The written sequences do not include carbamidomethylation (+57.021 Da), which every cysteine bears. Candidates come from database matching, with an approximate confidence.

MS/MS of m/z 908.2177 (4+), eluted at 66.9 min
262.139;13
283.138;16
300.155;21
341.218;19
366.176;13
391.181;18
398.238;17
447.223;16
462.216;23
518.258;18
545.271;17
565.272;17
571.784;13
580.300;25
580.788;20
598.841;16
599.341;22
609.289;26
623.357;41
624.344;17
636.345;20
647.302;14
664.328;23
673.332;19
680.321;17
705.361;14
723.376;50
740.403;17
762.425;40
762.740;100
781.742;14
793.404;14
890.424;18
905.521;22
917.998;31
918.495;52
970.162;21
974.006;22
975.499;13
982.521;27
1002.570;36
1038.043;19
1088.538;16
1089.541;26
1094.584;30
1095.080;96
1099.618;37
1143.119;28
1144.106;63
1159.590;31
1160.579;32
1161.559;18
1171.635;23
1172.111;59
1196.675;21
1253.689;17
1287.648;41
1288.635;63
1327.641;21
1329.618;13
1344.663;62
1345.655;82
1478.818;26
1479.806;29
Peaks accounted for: 341.218 -> y3; 398.238 -> y4; 623.357 -> y6; 905.521 -> y9; 1002.570 -> y10; 1099.618 -> y11; 1196.675 -> y12; 598.841 -> y12^2; 1253.689 -> y13; 1479.806 -> y15; 740.403 -> y15^2; 918.495 -> y19^2; 982.521 -> y20^2; 1095.080 -> y22^2; 762.740 -> y23^3; 1172.111 -> y24^2; 781.742 -> y24^3; 636.345 -> b6; 723.376 -> b7; 1088.538 -> b11; 1159.590 -> b12; 580.300 -> b12^2; 1287.648 -> b13; 1344.663 -> b14; 974.006 -> y20-17^2; 1038.043 -> y21-17^2; 705.361 -> b7-18; 571.784 -> b12-17^2; 1327.641 -> b14-17; 664.328 -> b14-17^2; 283.138 -> PQG internal; 366.176 -> PPGN internal; 565.272 -> PPGNAQ internal; 599.341 -> y12^2+i; 1345.655 -> b14+i
Interpretation: KPQGPQSPPGNAQGPPQQGGNKPQ[+0.9840]GPPPPGKPQGPPK, probability 65%; or KPQGPQSPPGNAQGPPQQGGN[+0.9840]KPQGPPPPGKPQGPPK, probability 10%; or KPQGPQSPPGNAQGPPQQ[+0.9840]GGNKPQGPPPPGKPQGPPK, probability 10%
Protein match: Uncharacterized protein (LOC695018, A0A5F8A3D5)
Observed mass: 3628.842 Da

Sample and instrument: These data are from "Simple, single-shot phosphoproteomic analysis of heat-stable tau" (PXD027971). Organisms in this study: Macaca mulatta and Rattus norvegicus. Conditions of this sample: material: dorsolateral prefrontal cortex; time: 19.5 years of age; age group: aged, low tau phosphorylation; extract: heat-stable fraction, TiO2 phosphopeptide enrichment. Digest: trypsin. Instrument for these spectra: Q Exactive.